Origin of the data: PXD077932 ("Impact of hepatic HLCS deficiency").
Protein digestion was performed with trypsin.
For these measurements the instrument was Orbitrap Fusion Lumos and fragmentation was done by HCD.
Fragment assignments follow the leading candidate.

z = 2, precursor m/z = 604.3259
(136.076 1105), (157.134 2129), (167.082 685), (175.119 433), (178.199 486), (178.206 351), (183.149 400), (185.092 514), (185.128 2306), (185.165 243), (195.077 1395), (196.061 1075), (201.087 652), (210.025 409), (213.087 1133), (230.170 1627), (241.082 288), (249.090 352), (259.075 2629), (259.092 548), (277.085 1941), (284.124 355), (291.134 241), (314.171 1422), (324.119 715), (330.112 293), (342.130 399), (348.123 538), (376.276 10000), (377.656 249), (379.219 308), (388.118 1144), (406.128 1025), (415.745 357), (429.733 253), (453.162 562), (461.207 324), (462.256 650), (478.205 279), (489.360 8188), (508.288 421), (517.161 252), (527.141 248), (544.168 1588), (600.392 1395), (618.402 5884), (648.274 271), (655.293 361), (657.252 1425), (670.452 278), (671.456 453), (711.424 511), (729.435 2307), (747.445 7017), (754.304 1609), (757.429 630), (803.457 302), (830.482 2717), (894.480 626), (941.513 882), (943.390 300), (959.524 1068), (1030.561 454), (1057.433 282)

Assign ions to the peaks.
376.276 -> y1 | 489.360 -> y2 | 747.445 -> y4 | 618.402 -> y3 | 830.482 -> y5-CH4SO | 259.075 -> internal EM[Oxidation]-H2O | 729.435 -> y4-H2O | 185.128 -> b2 | 157.134 -> a2 | 277.085 -> internal EM[Oxidation] | 230.170 -> cleaved tag | 314.171 -> b3 | 600.392 -> y3-H2O | 388.118 -> internal EM[Oxidation]E-H2O | 959.524 -> y6-CH4SO | 406.128 -> internal EM[Oxidation]E | 201.087 -> internal AE | 894.480 -> y5 | 259.092 -> internal EE | 348.123 -> internal AEM[Oxidation] | 1030.561 -> y7-CH4SO | 655.293 -> b6-CH4SO | 249.090 -> internal EM[Oxidation]-CO | 461.207 -> b4 | 330.112 -> internal AEM[Oxidation]-H2O | 241.082 -> internal EE-H2O

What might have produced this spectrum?
1. LAEM[Oxidation]EEIK[TMT6plex]	99%

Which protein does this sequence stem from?
Early endosome antigen 1 (Eea1, Q8BL66), residues 1126 to 1133.

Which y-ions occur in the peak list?
y1, y2, y3, y4 and y5.

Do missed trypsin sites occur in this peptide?
No missed cleavages.

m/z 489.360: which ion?
The signal at m/z 489.360 corresponds to y2, namely the last 2 residues (IK), charge 1+.